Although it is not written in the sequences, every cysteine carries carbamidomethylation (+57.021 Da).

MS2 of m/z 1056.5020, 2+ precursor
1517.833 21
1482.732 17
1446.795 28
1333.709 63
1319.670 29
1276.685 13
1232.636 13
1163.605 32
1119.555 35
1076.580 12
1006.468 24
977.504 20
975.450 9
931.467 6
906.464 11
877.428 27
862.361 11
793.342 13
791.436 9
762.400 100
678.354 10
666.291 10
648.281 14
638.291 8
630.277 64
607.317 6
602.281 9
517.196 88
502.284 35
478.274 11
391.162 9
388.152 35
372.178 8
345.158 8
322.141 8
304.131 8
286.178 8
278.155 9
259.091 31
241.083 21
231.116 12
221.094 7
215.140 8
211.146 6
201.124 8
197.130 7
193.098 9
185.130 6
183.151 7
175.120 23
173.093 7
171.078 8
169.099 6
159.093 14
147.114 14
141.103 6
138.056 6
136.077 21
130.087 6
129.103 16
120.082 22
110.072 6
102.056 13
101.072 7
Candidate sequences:
* [Gln->pyro-Glu]-QFEELYSLLEDPYPMVR (0.90)
Share of listed intensity explained: 59%; Organism: Homo sapiens; Order not shown by the fragments: Q1-E3, P12-Y13, P14-V16
Fragment matches:
1517.833 21 ?
1482.732 17 y12+
1446.795 28 ?
1333.709 63 ?
1319.670 29 y11+
1276.685 13 ?
1232.636 13 y10+
1163.605 32 ?
1119.555 35 y9+
1076.580 12 ?
1006.468 24 y8+
977.504 20 ?
975.450 9 b8-H2O+
931.467 6 ?
906.464 11 ?
877.428 27 y7+
862.361 11 b7-H2O+
793.342 13 b6+
791.436 9 ?
762.400 100 y6+
678.354 10 ?
666.291 10 ?
648.281 14 ?
638.291 8 ?
630.277 64 b5+
607.317 6 ?
602.281 9 a5+
517.196 88 b4+
502.284 35 y4+
478.274 11 ?
391.162 9 ?
388.152 35 b3+
372.178 8 int(EEL)
345.158 8 ?
322.141 8 ?
304.131 8 ?
286.178 8 ?
278.155 9 ?
259.091 31 int(EE)
241.083 21 int(EE-H2O)
231.116 12 a2+
221.094 7 ?
215.140 8 ?
211.146 6 ?
201.124 8 int(SL)
197.130 7 ?
193.098 9 ?
185.130 6 ?
183.151 7 ?
175.120 23 y1+
173.093 7 ?
171.078 8 ?
169.099 6 ?
159.093 14 ?
147.114 14 ?
141.103 6 ?
138.056 6 ?
136.077 21 immonium Y
130.087 6 ?
129.103 16 ?
120.082 22 immonium F
110.072 6 ?
102.056 13 immonium E
101.072 7 immonium Q

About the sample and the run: Organism(s): Homo sapiens. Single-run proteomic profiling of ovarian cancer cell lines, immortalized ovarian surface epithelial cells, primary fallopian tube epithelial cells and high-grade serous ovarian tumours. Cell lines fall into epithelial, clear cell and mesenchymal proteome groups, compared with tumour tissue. Sample details: material: cell line; strain: IOSE397. The digestion used trypsin. Method used for fragmentation: HCD.